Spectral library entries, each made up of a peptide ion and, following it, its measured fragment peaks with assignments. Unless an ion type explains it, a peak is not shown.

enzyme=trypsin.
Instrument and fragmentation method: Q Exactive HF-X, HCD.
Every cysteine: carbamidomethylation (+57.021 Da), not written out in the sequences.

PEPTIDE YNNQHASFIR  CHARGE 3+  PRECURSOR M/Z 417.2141
110.073 / 24 "imm. H"
120.082 / 5 "imm. F"
136.078 / 100 "imm. Y"
158.095 / 5 "y1-NH3"
175.122 / 21 "y1"
288.207 / 16 "y2"
365.709 / 10 "y6^2"
421.229 / 6 "y7-NH3^2"
522.311 / 13 "y4"
535.270 / 13 "y9-NH3^2"
543.782 / 8 "y9^2"
593.349 / 20 "y5"
730.408 / 13 "y6"
P(correct): 0.99

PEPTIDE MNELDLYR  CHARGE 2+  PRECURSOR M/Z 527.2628
102.057 / 7 "imm. E"
104.055 / 100 "imm. M"
136.078 / 12 "imm. Y"
158.095 / 7 "y1-NH3"
175.122 / 31 "y1"
201.126 / 4 "int. LD-CO"
216.101 / 8 "int. NE-CO"
218.099 / 7 "a2"
226.085 / 6 "int. NE-H2O"
229.068 / 26 "b2-NH3"
229.121 / 5 "int. LD"
244.096 / 18 "int. NE"
246.094 / 49 "b2"
321.160 / 10 "y2-NH3"
338.187 / 22 "y2"
358.113 / 19 "b3-NH3"
358.166 / 4 "int. ELD"
375.139 / 24 "b3"
451.273 / 55 "y3"
566.301 / 97 "y4"
679.387 / 67 "y5"
790.418 / 12 "y6-H2O"
808.431 / 79 "y6"
905.451 / 17 "y7-NH3"
922.475 / 67 "y7"
P(correct): 0.99